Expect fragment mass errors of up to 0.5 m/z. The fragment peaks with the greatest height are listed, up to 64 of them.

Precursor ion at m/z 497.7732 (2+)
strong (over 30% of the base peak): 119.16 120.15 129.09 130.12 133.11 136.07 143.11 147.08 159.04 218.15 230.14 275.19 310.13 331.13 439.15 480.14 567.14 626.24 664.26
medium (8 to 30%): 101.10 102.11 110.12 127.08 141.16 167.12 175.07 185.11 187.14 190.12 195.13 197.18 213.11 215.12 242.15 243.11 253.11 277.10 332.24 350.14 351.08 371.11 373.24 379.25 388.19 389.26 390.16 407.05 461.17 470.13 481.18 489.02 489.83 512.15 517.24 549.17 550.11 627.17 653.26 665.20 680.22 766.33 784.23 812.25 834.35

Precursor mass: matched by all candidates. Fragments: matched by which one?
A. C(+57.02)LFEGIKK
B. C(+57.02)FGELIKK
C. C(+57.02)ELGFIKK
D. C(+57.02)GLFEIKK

D (C(+57.02)GLFEIKK).

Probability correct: 99%
Peak assignments: y1-18 at 129.09, y1 at 147.08, imm(F) at 120.15, b3 at 331.13, b2 at 218.15, y2 at 275.19, y5 at 664.26, a1 at 133.11, y3 at 388.19, a2 at 190.12, y7 at 834.35, y4 at 517.24, precursor-18(2+) at 489.02